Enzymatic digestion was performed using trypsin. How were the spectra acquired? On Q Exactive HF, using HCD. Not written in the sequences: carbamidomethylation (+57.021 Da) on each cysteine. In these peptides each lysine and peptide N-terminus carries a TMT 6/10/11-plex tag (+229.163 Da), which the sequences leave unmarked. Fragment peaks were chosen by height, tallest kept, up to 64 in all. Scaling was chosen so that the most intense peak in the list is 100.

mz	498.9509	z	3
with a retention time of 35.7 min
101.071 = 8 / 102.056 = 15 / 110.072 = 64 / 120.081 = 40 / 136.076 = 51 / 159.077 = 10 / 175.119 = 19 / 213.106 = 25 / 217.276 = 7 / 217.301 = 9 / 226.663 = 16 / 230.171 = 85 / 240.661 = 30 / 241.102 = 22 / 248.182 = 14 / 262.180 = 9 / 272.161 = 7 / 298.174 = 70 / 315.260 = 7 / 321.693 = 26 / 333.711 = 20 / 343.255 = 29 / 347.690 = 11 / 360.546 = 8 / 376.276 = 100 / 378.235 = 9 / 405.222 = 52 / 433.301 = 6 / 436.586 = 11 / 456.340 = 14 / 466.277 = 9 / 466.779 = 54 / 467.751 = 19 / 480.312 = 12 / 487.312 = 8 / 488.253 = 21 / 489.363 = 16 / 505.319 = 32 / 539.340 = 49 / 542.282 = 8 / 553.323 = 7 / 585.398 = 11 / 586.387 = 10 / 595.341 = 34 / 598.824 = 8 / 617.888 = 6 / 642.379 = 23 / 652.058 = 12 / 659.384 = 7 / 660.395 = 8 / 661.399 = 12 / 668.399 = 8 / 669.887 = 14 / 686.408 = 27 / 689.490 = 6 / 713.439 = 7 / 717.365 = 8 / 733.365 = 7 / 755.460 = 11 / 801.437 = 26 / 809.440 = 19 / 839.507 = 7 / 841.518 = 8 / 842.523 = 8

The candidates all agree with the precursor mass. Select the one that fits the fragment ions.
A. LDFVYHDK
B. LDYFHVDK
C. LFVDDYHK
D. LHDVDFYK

Option D. Matched b and y ion counts: 2 for A, 2 for B, 2 for C and 11 for D.

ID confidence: 99%
Annotated peaks: 376.28 (y1); 539.34 (y2); 686.41 (y3); 801.44 (y4); 343.26 (b1); 480.31 (b2); 240.66 (b2²⁺); 595.34 (b3); 298.17 (b3²⁺); 809.44 (b5); 405.22 (b5²⁺); 668.40 (y3-H2O); 315.26 (a1); 110.07 (imm(H)); 120.08 (imm(F)); 136.08 (imm(Y)); 230.17 (whole tag)